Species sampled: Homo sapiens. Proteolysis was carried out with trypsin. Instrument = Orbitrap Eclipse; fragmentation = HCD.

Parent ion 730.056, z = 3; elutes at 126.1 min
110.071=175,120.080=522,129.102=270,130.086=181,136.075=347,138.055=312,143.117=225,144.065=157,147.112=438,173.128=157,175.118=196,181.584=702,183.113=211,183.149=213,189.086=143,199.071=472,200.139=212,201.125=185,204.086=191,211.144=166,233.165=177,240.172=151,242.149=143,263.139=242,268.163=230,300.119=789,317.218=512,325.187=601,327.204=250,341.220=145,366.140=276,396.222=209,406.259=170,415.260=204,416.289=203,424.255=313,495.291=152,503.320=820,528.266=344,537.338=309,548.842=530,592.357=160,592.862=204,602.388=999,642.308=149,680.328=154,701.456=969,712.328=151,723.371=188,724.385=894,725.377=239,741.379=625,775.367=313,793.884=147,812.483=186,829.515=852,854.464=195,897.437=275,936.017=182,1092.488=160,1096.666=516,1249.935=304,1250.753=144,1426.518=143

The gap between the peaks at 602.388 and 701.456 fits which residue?
With a residue mass of 99.068, valine (V) matches the gap of 99.068.

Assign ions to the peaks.
  147.11 y1
  317.22 y3
  416.29 y4
  503.32 y5
  602.39 y6
  701.46 y7
  829.52 y8
  415.26 y8 2+
  1096.67 y11
  548.84 y11 2+
  592.36 y12 2+
  936.02 y18 2+
  528.27 b5
  642.31 b6
  741.38 b7
  854.46 b8
  1092.49 b10
  129.10 y1-H2O
  130.09 y1-NH3
  812.48 y8-NH3
  406.26 y8-H2O 2+
  199.07 b2-H2O
  300.12 b3-H2O
  723.37 b7-H2O
  189.09 a2
  183.15 int. PL-CO
  211.14 int. PL
  242.15 int. IQ
  268.16 int. PGI
  325.19 int. PLN
  327.20 int. LNV
  341.22 int. IQV
  396.22 int. PGIQ
  424.26 int. PLNV
  495.29 int. PGIQV
  537.34 int. PLNVL
  592.86 y12 2+ isotope

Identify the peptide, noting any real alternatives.
DTTPLNVLC[+47.9847]SPGIQVVSVGIK
Confidence: good, 90%